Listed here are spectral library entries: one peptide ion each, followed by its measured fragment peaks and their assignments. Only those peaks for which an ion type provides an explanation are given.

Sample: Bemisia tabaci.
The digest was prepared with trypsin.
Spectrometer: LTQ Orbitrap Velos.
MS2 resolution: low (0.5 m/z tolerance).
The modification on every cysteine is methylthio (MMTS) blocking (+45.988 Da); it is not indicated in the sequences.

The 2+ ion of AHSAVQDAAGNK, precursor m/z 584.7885
```
	209.12 ... 0.282 <b2>
	460.40 ... 0.202 <y5>
	466.28 ... 0.126 <b5>
	549.33 ... 0.556 <y11 2+>
	557.33 ... 0.152 <y6-H2O>
	566.32 ... 0.399 <a6>
	703.36 ... 0.168 <y7>
	709.38 ... 0.139 <b7>
	802.39 ... 0.153 <y8>
	851.37 ... 0.146 <b9>
	873.33 ... 0.325 <y9>
	874.42 ... 0.129 <y9 iso1>
	960.31 ... 1.000 <y10>
	961.31 ... 0.435 <y10 iso1>
```
Chance of being right: 99%

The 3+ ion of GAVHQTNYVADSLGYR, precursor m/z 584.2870
```
	395.46 ... 0.761 <y3>
	396.49 ... 0.115 <y3 iso1>
	436.48 ... 0.345 <b8 2+>
	440.93 ... 0.163 <y8 2+>
	485.90 ... 0.922 <b9 2+>
	508.31 ... 0.156 <y4>
	521.40 ... 0.347 <b10 2+>
	595.28 ... 0.149 <y5>
	613.39 ... 0.149 <b12-H2O 2+>
	622.48 ... 0.324 <b12 2+>
	669.96 ... 0.523 <b13-H2O 2+>
	679.01 ... 0.759 <b13 2+>
	692.34 ... 0.070 <y6-H2O>
	707.46 ... 0.276 <b14 2+>
	710.36 ... 0.412 <y6>
	711.35 ... 0.125 <y6 iso1>
	763.41 ... 0.243 <y7-H2O>
	781.32 ... 1.000 <y7>
	782.32 ... 0.320 <y7 iso1>
	789.04 ... 0.082 <b15 2+>
	871.33 ... 0.319 <b8>
	872.37 ... 0.094 <b8 iso1>
	880.36 ... 0.090 <y8>
	970.32 ... 0.093 <b9>
```
Chance of being right: 99%

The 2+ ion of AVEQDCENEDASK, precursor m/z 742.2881
```
	234.17 ... 0.098 <y2>
	543.26 ... 0.232 <b5>
	549.22 ... 0.231 <y5>
	592.81 ... 0.229 <y10 2+>
	657.34 ... 0.901 <y11 2+>
	663.29 ... 0.580 <y6>
	664.29 ... 0.155 <y6 iso1>
	692.35 ... 0.132 <b6>
	706.60 ... 0.079 <y12 2+>
	733.15 ... 0.947 <p-H2O 2+>
	775.21 ... 0.105 <y7-NH3>
	792.29 ... 0.400 <y7>
	793.40 ... 0.182 <y7 iso1>
	821.24 ... 0.106 <b7>
	941.18 ... 0.764 <y8>
	942.27 ... 0.230 <y8 iso1>
	1056.18 ... 1.000 <y9>
	1057.31 ... 0.350 <y9 iso1>
	1064.18 ... 0.145 <b9>
	1179.29 ... 0.104 <b10>
	1184.24 ... 0.553 <y10>
	1185.24 ... 0.196 <y10 iso1>
	1250.23 ... 0.148 <b11>
	1251.35 ... 0.100 <b11 iso1>
	1313.26 ... 0.278 <y11>
	1314.32 ... 0.151 <y11 iso1>
	1337.32 ... 0.079 <b12>
```
Chance of being right: 99%